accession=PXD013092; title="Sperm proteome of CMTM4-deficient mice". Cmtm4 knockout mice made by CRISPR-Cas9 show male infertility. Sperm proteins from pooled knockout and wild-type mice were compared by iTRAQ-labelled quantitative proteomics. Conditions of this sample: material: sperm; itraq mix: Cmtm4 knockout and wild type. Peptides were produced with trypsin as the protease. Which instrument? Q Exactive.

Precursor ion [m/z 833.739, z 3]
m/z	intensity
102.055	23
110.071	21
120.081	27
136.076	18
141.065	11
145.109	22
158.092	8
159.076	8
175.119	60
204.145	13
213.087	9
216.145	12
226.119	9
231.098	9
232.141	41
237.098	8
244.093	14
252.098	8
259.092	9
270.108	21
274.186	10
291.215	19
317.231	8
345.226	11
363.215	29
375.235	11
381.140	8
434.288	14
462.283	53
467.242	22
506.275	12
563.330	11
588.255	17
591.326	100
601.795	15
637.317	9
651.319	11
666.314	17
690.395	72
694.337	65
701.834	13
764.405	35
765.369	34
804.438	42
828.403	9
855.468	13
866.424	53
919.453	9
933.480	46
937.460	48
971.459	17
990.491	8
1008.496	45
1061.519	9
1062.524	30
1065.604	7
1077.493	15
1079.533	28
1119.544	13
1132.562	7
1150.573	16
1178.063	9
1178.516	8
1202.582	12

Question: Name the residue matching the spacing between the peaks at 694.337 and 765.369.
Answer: A gap of 71.032 fits alanine (A), residue mass 71.037.

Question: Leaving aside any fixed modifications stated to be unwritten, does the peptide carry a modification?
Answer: Yes. What should be reported: an iTRAQ 4-plex tag on the N-terminus.

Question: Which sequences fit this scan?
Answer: (itraq4)-AFVEVNEEGTEAAAATAGMMTVR - very strong

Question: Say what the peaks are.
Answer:
mz,ion
175.119,y1
274.186,y2
375.235,y3
506.275,y4
637.317,y5
694.337,y6
765.369,y7
866.424,y8
937.460,y9
1008.496,y10
1079.533,y11
1150.573,y12
216.145,b1
363.215,b2
462.283,b3
591.326,b4
690.395,b5
804.438,b6
933.480,b7
1062.524,b8
1119.544,b9
158.092,y1-NH3
919.453,y9-H2O
990.491,y10-H2O
1061.519,y11-H2O
1132.562,y12-H2O
1202.582,b10-H2O
434.288,a3
563.330,a4
141.065,internal GT-H2O
159.076,internal GT
213.087,internal TE-H2O
231.098,internal TE
244.093,internal NE
259.092,internal EE
102.055,immonium E
120.081,immonium F
145.109,cleaved tag

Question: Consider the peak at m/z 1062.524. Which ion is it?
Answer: The signal at m/z 1062.524 corresponds to b8, namely the first 8 residues (AFVEVNEE), charge 1+.

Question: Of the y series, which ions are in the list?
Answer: y1, y2, y3, y4, y5, y6, y7, y8, y9, y10, y11 and y12.